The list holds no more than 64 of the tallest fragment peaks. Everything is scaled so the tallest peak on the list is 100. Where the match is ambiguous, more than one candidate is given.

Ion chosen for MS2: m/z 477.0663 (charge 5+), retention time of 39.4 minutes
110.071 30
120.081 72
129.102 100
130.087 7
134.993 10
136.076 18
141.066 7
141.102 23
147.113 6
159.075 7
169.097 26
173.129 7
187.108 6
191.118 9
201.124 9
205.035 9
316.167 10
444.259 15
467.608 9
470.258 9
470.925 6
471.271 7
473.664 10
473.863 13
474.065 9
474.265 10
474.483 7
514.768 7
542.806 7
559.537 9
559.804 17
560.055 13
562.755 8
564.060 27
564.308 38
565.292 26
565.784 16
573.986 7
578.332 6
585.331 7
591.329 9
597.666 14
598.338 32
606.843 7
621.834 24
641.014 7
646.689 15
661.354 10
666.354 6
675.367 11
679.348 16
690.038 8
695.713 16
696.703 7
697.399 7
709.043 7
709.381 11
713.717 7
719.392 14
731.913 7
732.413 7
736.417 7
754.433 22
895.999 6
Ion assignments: 110.071 H immonium, 120.081 F immonium, 129.102 y1-H2O, 130.087 y1-NH3, 147.113 y1, 316.167 internal PAF, 444.259 b4, 473.664 prec-NH3 5+, 473.863 prec-NH3 5+ isotope, 474.065 prec-NH3 5+ 2nd isotope, 474.265 prec-NH3 5+ 3rd isotope, 542.806 y10 2+, 573.986 y15 3+, 585.331 b10 2+, 591.329 b5, 597.666 y16 3+, 598.338 y5, 606.843 y11 2+, 646.689 y17 3+, 666.354 y12-H2O 2+, 675.367 y12 2+, 695.713 y18 3+, 719.392 y19 3+, 731.913 y13 2+, 732.413 y13 2+ isotope, 736.417 y7-H2O, 754.433 y7, 895.999 y16 2+
Putative IDs:
#1 KPAFFAEKLHQAMKGVGTRHK (prob. 0.99)
Modifications: none | Molecular formula: C108H173N33O26S | Calculated monoisotopic mass: 2380.2950 Da | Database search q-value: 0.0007 | Neutral mass: 2380.295 Da | Order not shown by the fragments: K1-P2, E7-K8, A12-K14, G15-V16, G17-H20

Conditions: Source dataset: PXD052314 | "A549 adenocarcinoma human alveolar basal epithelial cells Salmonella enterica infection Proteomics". Species listed for the study: Escherichia coli and Homo sapiens. Sample conditions: strain: A549; material: cells. The analysis was done without digesting the sample with a protease. The instrument was Orbitrap Exploris 480, and the fragmentation method was HCD.